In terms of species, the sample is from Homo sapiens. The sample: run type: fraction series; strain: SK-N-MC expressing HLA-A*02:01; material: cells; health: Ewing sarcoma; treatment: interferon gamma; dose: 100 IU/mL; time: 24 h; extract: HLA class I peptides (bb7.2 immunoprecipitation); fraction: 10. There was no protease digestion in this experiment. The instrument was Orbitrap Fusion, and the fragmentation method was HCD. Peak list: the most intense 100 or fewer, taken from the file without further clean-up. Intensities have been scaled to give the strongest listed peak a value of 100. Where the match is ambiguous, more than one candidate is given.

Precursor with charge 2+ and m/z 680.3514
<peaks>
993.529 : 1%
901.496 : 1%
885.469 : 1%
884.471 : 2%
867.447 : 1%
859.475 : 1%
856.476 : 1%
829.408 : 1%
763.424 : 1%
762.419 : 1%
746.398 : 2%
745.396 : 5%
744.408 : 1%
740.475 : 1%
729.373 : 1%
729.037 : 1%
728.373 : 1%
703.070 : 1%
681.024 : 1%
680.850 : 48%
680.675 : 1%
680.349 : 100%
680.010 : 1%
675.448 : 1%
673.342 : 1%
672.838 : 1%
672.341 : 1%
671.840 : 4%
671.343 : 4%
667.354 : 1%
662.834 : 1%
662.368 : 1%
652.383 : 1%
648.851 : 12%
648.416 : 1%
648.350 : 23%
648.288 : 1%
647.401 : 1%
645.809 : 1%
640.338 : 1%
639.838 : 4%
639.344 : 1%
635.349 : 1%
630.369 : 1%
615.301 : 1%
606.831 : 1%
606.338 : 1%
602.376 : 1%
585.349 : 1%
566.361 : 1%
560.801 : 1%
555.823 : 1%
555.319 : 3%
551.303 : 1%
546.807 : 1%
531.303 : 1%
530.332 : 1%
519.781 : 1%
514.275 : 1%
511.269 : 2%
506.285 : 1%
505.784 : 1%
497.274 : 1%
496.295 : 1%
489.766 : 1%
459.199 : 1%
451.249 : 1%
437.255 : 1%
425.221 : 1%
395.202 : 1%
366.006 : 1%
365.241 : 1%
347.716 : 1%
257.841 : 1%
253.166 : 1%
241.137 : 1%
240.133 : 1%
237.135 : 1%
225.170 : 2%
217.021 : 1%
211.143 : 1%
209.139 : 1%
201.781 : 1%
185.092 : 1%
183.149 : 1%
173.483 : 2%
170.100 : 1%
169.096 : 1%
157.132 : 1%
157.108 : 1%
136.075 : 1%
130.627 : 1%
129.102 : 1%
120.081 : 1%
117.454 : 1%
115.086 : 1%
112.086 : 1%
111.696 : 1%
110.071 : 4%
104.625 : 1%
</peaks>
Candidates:
1. RLFNVDRHVGM[+15.9949] 0.98
Mods: oxidation on M11; Matched intensity: 82%; Cleavages seen: 5 of 10; Stretches of unproven order: R1-N4, V9-M11
Ions assigned:
imm H 110.071
imm R-NH3 112.086
imm F 120.081
b2-NH3 253.166
y4-CH4SO 395.202
b7^2 451.249
y4 459.199
b8-NH3^2 511.269
b4-NH3 514.275
b8^2 519.781
b4 531.303
y5-CH4SO 551.303
b9-NH3^2 560.801
a5 602.376
y5 615.301
b5 630.369
parent-CH4SO^2 648.350
parent-CH4SO^2+i 648.851
parent-H2O^2 671.343
parent-H2O^2+i 671.840
parent-H2O^2+2i 672.341
parent-H2O^2+3i 672.838
parent^2 680.349
parent^2+i 680.850
b6-NH3 728.373
b6-NH3+i 729.373
b6 745.396
b6+i 746.398
b7-NH3 884.471
b7-NH3+i 885.469
b7 901.496